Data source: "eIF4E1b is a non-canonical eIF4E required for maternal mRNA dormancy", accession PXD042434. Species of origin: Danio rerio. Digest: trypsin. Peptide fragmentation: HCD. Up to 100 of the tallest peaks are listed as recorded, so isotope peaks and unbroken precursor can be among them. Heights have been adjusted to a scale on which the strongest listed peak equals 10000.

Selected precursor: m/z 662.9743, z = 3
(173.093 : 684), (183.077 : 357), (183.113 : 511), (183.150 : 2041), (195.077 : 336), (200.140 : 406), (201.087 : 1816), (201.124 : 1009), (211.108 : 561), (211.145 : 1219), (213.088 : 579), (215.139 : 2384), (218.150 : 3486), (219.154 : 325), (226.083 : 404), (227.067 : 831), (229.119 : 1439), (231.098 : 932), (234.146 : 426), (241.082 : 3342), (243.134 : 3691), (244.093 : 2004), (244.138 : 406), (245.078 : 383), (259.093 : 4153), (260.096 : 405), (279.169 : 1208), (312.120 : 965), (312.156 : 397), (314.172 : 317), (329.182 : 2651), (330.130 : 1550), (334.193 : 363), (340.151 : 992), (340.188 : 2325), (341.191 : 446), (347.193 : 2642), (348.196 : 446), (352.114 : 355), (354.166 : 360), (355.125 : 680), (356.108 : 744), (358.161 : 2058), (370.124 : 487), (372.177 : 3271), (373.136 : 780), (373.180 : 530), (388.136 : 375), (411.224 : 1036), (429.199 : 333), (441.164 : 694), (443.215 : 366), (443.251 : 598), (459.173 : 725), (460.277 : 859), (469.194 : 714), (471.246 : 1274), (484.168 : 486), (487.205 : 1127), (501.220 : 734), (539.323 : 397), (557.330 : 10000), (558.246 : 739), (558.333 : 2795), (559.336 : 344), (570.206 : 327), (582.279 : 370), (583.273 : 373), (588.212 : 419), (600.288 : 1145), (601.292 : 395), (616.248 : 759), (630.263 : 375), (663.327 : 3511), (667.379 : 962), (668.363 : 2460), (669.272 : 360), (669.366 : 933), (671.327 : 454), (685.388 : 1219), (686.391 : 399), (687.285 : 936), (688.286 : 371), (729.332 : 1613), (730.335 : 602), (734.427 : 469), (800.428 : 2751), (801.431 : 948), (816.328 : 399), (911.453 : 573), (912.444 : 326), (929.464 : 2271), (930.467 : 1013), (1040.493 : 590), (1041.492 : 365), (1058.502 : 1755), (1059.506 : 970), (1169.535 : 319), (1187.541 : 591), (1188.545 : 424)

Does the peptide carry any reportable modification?
No reportable modification.

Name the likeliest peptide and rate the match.
IEEVEEAEEEDQPIEAK
Reliability: very strong, 99%

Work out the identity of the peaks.
557.330: y5
259.093: internal-EE
243.134: b2
218.150: y2
241.082: internal-EE-H2O
372.177: b3
558.333: y5 isotope
329.182: y3-H2O
347.193: y3
668.363: y6-NH3
215.139: a2
340.188: internal-PIE
929.464: y8
358.161: internal-EEV
183.150: internal-PI-CO
244.093: internal-DQ
201.087: internal-EA
1058.502: y9
729.332: b6
330.130: internal-EEA
229.119: internal-EV
471.246: b4
211.145: internal-PI
685.388: y6
279.169: y5++
600.288: b5
487.205: internal-EEVE
411.224: internal-PIEA
930.467: y8 isotope
201.124: y2-NH3
340.151: internal-EEV-H2O
1059.506: y9 isotope
312.120: internal-EEA-H2O
667.379: y6-H2O
669.366: y6-NH3 isotope
231.098: internal-EE-CO
460.277: y4
227.067: internal-ED-H2O
373.136: internal-EDQ
459.173: internal-EEAE
173.093: internal-EA-CO
355.125: internal-EDQ-H2O
730.335: b6 isotope
443.251: y4-NH3
1187.541: y10
1040.493: y9-H2O
911.453: y8-H2O
211.108: internal-EV-H2O
373.180: b3 isotope
370.124: internal-EEE-H2O
348.196: y3 isotope
341.191: internal-PIE isotope
1188.545: y10 isotope
200.140: y2-H2O
244.138: b2 isotope
260.096: internal-EE isotope
686.391: y6 isotope
539.323: y5-H2O
601.292: b5 isotope
245.078: internal-ED
388.136: internal-EEE
582.279: b5-H2O
1041.492: y9-H2O isotope
334.193: y6-H2O++
354.166: b3-H2O
183.077: internal-EA-H2O
559.336: y5 2nd isotope
429.199: internal-VEEA
219.154: y2 isotope
1169.535: y10-H2O
314.172: internal-IEA

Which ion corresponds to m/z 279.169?
The peak at m/z 279.169 belongs to y5++, i.e. the last 5 residues (PIEAK), charge 2+.